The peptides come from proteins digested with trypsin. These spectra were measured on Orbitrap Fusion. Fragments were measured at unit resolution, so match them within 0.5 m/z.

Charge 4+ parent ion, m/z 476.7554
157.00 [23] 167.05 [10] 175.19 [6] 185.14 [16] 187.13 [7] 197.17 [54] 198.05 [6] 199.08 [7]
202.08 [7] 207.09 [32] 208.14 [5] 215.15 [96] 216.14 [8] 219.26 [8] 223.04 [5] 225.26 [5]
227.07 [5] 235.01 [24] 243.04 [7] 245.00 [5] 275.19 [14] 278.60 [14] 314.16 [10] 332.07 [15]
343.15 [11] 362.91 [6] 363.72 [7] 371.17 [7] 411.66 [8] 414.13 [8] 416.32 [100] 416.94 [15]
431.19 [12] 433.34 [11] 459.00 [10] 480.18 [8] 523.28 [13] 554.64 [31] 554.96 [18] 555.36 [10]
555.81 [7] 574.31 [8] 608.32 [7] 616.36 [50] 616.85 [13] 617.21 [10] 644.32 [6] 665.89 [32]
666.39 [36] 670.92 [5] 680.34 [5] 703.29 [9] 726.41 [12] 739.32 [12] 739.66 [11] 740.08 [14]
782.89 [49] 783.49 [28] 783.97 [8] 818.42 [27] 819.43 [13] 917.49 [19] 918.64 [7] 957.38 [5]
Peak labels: a2 215.15, b2-H2O 225.26, b2 243.04, y2 275.19, y3-NH3 371.17, y9²⁺ 523.28, y15³⁺ 554.64, y11²⁺ 616.36, y12²⁺ or b12²⁺ 665.89, y6 703.29, y13²⁺ 739.32, y14²⁺ 782.89, y7 818.42, y7 iso1 819.43, y8 917.49, y8 iso1 918.64
Potential peptides:
* ELPSFVGEKVDEEGLKK (98%)
Elemental formula: C85H138N20O29
Mass error: -0.7 ppm
Explained intensity: 37%
Backbone bonds with an ion: 9 of 16
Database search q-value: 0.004
Measured neutral mass: 1902.992 Da